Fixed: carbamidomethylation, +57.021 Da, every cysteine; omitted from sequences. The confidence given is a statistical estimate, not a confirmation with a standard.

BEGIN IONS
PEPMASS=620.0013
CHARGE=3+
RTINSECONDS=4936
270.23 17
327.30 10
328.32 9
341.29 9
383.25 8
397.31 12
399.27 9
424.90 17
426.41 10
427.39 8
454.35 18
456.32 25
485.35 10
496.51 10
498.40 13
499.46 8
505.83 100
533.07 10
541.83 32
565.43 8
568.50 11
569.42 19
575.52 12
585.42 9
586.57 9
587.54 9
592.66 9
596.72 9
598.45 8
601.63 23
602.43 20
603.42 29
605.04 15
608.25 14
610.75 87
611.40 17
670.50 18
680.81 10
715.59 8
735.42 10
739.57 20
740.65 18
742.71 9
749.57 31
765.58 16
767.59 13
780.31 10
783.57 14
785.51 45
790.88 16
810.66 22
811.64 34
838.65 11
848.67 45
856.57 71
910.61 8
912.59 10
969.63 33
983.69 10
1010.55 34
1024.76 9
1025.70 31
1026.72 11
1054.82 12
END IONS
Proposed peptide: R[+10.0083]LGEVALVPDDSPISNR[+10.0083] [fairly confident, 95%]
Molecular formula: C66[13C]12H132N16[15N]8O27 | Calculated monoisotopic mass: 1856.9859 Da | Error: -2.1 ppm | Matched intensity: 20% | Bond coverage: 4 of 16 | From protein: Aminopeptidase PepS (pepS, A0A0H3K9D2) | Position in protein: 319-335 | Species: Staphylococcus aureus
Peak identities: y9 at 1010.55, y9++ at 505.83, b5 at 565.43, b7 at 749.57, b8 at 848.67, b8++ at 424.90, b13++ at 680.81

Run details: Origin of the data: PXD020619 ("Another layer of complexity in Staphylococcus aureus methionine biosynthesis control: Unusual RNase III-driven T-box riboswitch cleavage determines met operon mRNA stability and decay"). Derived from Staphylococcus aureus subsp. aureus str. Newman. The sample was digested using trypsin. How were the ions fragmented? By CID. MS2 resolution: low (0.5 m/z tolerance).